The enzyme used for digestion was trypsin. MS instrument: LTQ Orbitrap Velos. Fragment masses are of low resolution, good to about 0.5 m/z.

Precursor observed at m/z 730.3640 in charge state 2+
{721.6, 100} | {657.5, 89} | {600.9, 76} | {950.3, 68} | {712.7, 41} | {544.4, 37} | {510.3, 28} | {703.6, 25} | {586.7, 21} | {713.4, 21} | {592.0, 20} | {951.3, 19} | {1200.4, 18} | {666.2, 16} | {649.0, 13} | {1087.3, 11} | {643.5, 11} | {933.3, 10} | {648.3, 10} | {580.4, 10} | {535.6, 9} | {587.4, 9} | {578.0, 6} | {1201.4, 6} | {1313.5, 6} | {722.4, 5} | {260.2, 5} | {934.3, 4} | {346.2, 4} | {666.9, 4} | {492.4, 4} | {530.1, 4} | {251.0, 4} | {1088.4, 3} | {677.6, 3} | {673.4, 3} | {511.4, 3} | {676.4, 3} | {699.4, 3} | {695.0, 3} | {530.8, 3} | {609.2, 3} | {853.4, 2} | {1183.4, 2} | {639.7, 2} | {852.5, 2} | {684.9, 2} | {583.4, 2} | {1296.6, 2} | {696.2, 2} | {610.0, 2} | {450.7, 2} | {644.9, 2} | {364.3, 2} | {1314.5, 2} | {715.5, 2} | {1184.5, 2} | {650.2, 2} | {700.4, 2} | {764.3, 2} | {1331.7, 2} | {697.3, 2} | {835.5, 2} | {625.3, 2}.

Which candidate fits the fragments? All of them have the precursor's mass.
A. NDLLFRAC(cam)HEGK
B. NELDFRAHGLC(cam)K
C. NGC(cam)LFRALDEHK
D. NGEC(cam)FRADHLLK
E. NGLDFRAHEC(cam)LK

D fits best. Totals of matched b and y ions: 3 for A, 6 for B, 6 for C, 17 for D and 9 for E.

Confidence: very high
Peak labels: 260.2: y2 | 510.3: y4 | 511.4: y4 M+1 | 544.4: b9(2+) | 580.4: y9(2+) | 600.9: b10(2+) | 625.3: y5 | 648.3: b11-H2O(2+) | 657.5: b11(2+) | 673.4: y11(2+) | 721.6: precursor-H2O(2+) | 764.3: b6 | 852.5: y7 | 933.3: b8-NH3 | 934.3: b8-NH3 M+1 | 950.3: b8 | 951.3: b8 M+1 | 1087.3: b9 | 1088.4: b9 M+1 | 1183.4: b10-NH3 | 1184.5: b10-NH3 M+1 | 1200.4: b10 | 1201.4: b10 M+1 | 1296.6: b11-NH3 | 1313.5: b11 | 1314.5: b11 M+1